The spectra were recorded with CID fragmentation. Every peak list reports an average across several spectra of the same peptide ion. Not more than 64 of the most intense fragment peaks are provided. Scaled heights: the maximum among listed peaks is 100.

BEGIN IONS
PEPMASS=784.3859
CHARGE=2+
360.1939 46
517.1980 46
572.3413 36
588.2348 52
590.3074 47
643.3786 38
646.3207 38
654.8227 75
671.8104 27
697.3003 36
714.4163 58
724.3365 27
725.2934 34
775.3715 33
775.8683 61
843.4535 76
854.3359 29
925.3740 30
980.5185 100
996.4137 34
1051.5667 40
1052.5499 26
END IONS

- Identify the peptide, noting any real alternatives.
  MQEQAHEAALVNAR (99%)

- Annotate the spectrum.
  360.19 = y3, 517.20 = b4, 572.34 = y5, 588.23 = b5, 590.31 = y11^2+, 643.38 = y6, 646.32 = y12-17^2+, 654.82 = y12^2+, 697.30 = a6, 714.42 = y7, 725.29 = b6, 775.37 = prec-18^2+, 775.87 = prec-17^2+, 843.45 = y8, 854.34 = b7, 925.37 = b8, 980.52 = y9, 996.41 = b9, 1051.57 = y10

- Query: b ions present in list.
  b4, b5, b6, b7, b8 and b9.

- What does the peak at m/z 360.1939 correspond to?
  The peak at m/z 360.1939 comes from y3, that is, the last 3 residues (NAR), charge 1+.

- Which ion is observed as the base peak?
  The ion observed at m/z 980.5185 is y9. It represents the last 9 residues (HEAALVNAR), charge 1+.